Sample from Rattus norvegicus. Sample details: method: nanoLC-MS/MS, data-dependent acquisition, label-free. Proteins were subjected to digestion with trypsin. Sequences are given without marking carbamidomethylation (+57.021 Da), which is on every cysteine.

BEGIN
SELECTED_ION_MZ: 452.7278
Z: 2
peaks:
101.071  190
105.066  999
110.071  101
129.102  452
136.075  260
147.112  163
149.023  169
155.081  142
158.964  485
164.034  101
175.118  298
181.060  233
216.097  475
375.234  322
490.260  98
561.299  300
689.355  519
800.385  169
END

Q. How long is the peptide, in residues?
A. The peptide is 8 residues long.

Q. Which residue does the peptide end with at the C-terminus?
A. The residue is arginine (R).

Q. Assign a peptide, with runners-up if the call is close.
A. SQQADLSR, probability 0.99

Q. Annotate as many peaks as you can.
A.
175.118 → y1
375.234 → y3
490.260 → y4
561.299 → y5
689.355 → y6
216.097 → b2
800.385 → y7-NH3
101.071 → immonium Q

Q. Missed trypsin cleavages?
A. No, none.

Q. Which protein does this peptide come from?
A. Serine protease inhibitor 2.1 (P09005), residues 135 to 142; the same sequence is also encoded elsewhere (other genes: 5).

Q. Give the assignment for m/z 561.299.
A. The ion y5 gives the peak at m/z 561.299; it corresponds to the last 5 residues (ADLSR), charge 1+.

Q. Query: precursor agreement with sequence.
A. Computed m/z 452.7278, giving 0.0 ppm error.